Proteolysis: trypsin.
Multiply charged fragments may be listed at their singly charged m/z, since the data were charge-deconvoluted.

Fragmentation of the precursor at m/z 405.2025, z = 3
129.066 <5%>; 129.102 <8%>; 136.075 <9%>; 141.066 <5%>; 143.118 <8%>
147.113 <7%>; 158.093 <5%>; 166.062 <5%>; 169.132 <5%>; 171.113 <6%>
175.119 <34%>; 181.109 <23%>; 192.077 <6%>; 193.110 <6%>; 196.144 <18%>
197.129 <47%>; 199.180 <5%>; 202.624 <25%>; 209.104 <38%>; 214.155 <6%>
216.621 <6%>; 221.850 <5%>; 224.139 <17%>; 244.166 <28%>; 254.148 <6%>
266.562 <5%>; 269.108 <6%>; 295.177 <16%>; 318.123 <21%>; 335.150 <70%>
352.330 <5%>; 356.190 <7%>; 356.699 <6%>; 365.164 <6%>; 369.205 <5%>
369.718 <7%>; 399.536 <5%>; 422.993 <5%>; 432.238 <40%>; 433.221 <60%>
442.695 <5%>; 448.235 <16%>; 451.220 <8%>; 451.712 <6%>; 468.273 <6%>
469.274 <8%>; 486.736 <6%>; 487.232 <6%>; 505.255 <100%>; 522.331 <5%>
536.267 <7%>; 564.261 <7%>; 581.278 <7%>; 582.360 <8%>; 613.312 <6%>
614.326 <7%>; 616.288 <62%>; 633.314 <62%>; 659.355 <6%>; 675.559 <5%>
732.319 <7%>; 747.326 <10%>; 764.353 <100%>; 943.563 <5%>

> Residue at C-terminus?
R = arginine.

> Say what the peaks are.
505.255 y4
764.353 y6
335.150 y2
633.314 y5
616.288 y5-NH3
433.221 b4-NH3
432.238 b4-H2O
209.104 AH internal
175.119 y1
181.109 AH-CO internal
318.123 y2-NH3
224.139 b2-H2O
448.235 y3
295.177 b3-H2O
747.326 y6-NH3
143.118 GL-CO internal
564.261 b5-NH3
216.621 b4-H2O++
214.155 a2
171.113 GL internal
269.108 HM internal
158.093 y1-NH3
442.695 y7-NH3++

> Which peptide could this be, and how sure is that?
QLAHMQGLC[Carbamidomethyl]R
Estimated confidence: 99%
Next best: none

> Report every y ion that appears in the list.
y1, y2, y3, y4, y5 and y6.

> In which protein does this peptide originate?
Gamma-taxilin (LOC113499300, A0A7E5W4D6, Trichoplusia ni), residues 347 to 356.

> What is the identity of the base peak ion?
The ion y4 gives the peak at m/z 505.255; it corresponds to the last 4 residues (GLCR), charge 1+.